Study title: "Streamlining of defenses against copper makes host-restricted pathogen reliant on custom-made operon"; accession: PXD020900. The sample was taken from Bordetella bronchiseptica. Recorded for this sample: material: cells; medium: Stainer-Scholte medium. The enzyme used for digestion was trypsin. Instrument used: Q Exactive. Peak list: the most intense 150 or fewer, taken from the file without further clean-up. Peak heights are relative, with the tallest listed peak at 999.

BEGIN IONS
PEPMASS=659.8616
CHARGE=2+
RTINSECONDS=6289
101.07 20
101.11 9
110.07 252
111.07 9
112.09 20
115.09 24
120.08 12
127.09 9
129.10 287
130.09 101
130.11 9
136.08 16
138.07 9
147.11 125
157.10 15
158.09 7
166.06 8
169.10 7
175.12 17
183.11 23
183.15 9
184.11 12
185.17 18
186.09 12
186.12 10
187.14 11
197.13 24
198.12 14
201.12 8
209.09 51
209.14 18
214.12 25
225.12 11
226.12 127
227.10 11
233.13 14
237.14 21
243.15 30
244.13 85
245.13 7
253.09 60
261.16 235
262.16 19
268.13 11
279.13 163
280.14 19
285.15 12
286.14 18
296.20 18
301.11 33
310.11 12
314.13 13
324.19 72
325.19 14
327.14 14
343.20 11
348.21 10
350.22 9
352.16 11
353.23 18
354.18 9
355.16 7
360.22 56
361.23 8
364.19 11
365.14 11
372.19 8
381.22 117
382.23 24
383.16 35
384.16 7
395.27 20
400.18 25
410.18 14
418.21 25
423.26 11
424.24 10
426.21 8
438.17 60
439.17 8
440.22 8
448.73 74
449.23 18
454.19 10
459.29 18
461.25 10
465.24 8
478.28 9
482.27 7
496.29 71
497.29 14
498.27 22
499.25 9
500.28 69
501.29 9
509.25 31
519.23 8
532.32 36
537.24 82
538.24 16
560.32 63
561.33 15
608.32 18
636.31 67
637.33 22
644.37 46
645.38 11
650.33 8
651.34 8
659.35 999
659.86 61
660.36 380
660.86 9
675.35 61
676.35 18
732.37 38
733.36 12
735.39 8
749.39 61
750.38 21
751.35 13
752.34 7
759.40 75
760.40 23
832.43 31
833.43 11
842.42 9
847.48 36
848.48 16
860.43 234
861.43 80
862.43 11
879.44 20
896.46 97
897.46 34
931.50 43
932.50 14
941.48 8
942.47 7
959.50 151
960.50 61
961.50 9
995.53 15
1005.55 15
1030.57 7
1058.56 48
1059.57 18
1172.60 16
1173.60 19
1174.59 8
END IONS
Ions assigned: y1 = 147.11, y2 = 261.16, y3 = 360.22, y4 = 459.29, y6 = 644.37, y7 = 759.40, y8 = 896.46, y8++ = 448.73, y9 = 995.53, y9++ = 498.27, b3 = 324.19, b4 = 423.26, b5 = 560.32, b6 = 675.35, b7 = 732.37, b8 = 860.43, b9 = 959.50, b10 = 1058.56, b11 = 1172.60, y1-H2O = 129.10, y1-NH3 = 130.09, y2-H2O = 243.15, y2-NH3 = 244.13, y3-NH3 = 343.20, y8-NH3 = 879.44, y8-NH3++ = 440.22, b8-H2O = 842.42, b9-H2O = 941.48, b9-NH3 = 942.47, a2 = 183.11, a3 = 296.20, a4 = 395.27, a5 = 532.32, a8 = 832.43, a9 = 931.50, a10 = 1030.57, p-NH3++ = 651.34, p++ = 659.86, internal GQ-CO = 158.09, internal GQ = 186.09, internal VN-CO = 186.12, internal VH-CO = 209.14, internal VN = 214.12, internal VH = 237.14, internal HD = 253.09, internal GQV = 285.15, internal DGQ = 301.11, internal HDG = 310.11, internal LVH = 350.22, internal VHD = 352.16, internal DGQV = 400.18, internal HDGQ = 438.17, internal LVHD = 465.24, imm Q = 101.07, imm K = 101.11, imm H = 110.07, imm H iso1 = 111.07, y1-H2O iso1 = 130.11, y2-NH3 iso1 = 245.13, y2 iso1 = 262.16, y3 iso1 = 361.23, internal HDGQ iso1 = 439.17, y8++ iso1 = 449.23, b5 iso1 = 561.33, y6 iso1 = 645.38, b6 iso1 = 676.35, y7 iso1 = 760.40, a8 iso1 = 833.43, b8 iso1 = 861.43, b8 iso2 = 862.43, y8 iso1 = 897.46, a9 iso1 = 932.50, b9 iso1 = 960.50, b9 iso2 = 961.50, b10 iso1 = 1059.57, b11 iso1 = 1173.60, b11 iso2 = 1174.59
Call: [-17.0265]-QVLVHDGQVVNK
Match confidence: 0.99
Modifications: cyclisation to pyroglutamate on the N-terminus
Theoretical neutral mass: 1317.7041 Da
Error: +3.4 ppm
Intensity explained: 52%
Backbone bonds with an ion: 9 of 11
Protein match: DNA-directed RNA polymerase subunit beta' (rpoC, Q7WRD8)
Location: 1194-1205
Species: Bordetella bronchiseptica